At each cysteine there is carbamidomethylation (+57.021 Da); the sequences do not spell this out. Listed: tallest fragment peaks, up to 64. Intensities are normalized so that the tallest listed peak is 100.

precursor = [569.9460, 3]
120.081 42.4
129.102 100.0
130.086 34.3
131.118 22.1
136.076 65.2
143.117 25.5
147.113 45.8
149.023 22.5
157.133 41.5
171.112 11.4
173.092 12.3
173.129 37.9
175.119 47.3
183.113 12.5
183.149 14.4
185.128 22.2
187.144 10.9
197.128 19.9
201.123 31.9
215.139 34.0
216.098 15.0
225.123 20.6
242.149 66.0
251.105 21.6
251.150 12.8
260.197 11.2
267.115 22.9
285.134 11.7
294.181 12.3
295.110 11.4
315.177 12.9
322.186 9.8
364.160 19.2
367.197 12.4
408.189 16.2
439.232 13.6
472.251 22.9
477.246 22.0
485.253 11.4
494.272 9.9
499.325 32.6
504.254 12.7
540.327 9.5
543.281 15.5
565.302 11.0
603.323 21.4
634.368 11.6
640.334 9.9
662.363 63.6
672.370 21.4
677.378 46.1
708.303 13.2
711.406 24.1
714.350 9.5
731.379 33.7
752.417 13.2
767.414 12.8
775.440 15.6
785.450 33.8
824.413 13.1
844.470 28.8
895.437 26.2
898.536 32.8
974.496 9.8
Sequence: VPMMM[+15.9949]KEEVLHYGK (30%); alternatively VPMM[+15.9949]MKEEVLHYGK (30%); alternatively VPM[+15.9949]MMKEEVLHYGK (25%)
The doubt is over which residue is modified.
Measured neutral mass: 1706.816 Da
Matched peaks, assuming the first: 129.102 y(1)-H2O, 130.086 y(1)-NH3, 136.076 immonium Y, 147.113 y(1), 197.128 b(2), 367.197 y(3), 504.254 y(4), 543.281 y(9)-NH3 2+, 974.496 y(8)

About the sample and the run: The material is from Schistosoma mansoni. Conditions of this sample: material: male posterior third (back end); time: adult, 45 days after mouse infection; sex: male. Proteins were subjected to digestion with trypsin.